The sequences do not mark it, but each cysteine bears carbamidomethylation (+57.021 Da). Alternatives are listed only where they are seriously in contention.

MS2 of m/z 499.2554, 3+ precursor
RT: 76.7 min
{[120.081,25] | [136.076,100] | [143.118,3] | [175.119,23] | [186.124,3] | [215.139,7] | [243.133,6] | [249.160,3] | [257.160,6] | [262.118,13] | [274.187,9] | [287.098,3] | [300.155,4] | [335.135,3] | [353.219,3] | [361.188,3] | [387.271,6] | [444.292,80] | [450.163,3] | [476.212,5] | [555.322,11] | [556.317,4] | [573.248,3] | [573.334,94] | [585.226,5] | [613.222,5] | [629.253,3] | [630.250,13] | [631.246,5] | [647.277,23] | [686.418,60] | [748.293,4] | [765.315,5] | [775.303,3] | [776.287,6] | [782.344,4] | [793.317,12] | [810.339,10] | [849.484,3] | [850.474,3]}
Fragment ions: 175.119 y1, 274.187 y2, 387.271 y3, 444.292 y4, 573.334 y5, 686.418 y6, 849.484 y7, 262.118 b2, 361.188 b3, 476.212 b4, 647.277 b6, 810.339 b7, 257.160 y2-NH3, 555.322 y5-H2O, 630.250 b6-NH3, 793.317 b7-NH3, 782.344 a7, 215.139 internal LE-CO, 243.133 internal LE, 287.098 internal DNG, 300.155 internal LEG, 335.135 internal NGY, 450.163 internal DNGY, 120.081 immonium F, 136.076 immonium Y
Plausible peptides:
1. FNVDNGYLEGLVR (confidence 99%)
Modifications: none
Monoisotopic mass: 1494.7467 Da
Matched intensity: 90%
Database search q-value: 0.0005
Source protein: ATPase H+ transporting V0 subunit D1 (Atp6v0d1, F7FFW7)
Taxon: Rattus norvegicus
Specificity: one end was not made by the enzyme

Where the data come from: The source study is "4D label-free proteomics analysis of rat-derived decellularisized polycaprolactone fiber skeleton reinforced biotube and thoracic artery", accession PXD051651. Source species: Rattus norvegicus. Sample details: material: decellularized polycaprolactone fiber reinforced biotube. Digest: trypsin. Fragment spectra were generated by HCD and measured on Orbitrap Fusion.